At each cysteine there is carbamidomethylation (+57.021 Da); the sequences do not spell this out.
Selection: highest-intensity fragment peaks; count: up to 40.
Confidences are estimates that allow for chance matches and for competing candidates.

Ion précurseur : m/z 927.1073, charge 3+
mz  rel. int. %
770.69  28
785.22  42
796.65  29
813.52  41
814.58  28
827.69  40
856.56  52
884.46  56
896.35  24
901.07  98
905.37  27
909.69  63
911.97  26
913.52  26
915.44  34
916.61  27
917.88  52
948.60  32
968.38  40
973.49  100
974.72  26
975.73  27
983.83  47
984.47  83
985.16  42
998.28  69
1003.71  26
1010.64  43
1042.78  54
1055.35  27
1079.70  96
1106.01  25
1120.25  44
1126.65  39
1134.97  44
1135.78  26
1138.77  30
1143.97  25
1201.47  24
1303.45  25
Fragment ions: {"y8": 984.47, "b19^2": 998.28, "y7": 856.56, "y17^2": 983.83, "y6": 785.22, "b8": 813.52, "y14^2": 827.69, "b11": 1126.65, "y16^2": 948.60, "b8 iso1": 814.58, "b24^2": 1303.45, "b21^2": 1143.97, "b22^2": 1201.47}
ID: GLGCNVLVAEIDPICALQACMDGFR (0.90)
Modifications: only the fixed ones; Chemical formula: C117H191N33O37S4; Calculated monoisotopic mass: 2778.2961 Da; Precursor error: +1.4 ppm; Share of listed intensity explained: 32%; Cleavages seen: 9 of 24; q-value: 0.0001; Measured neutral mass: 2778.300 Da; Stretches of unproven order: G1-V8, E10-I11, D12-L17, C20-M21, G23-F24

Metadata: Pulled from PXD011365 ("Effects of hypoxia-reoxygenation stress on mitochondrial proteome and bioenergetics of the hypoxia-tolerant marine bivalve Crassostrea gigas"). The analysed material came from Magallana gigas. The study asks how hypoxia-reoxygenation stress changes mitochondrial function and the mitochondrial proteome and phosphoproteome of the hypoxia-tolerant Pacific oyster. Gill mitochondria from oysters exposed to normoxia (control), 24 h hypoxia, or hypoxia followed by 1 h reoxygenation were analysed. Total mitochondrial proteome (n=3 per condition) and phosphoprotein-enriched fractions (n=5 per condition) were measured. Conditions of this sample: material: gill mitochondria; extract: phosphoprotein-enriched mitochondrial proteins. Protein digestion was performed with trypsin. The fragment scans are low resolution (about ±0.5 m/z).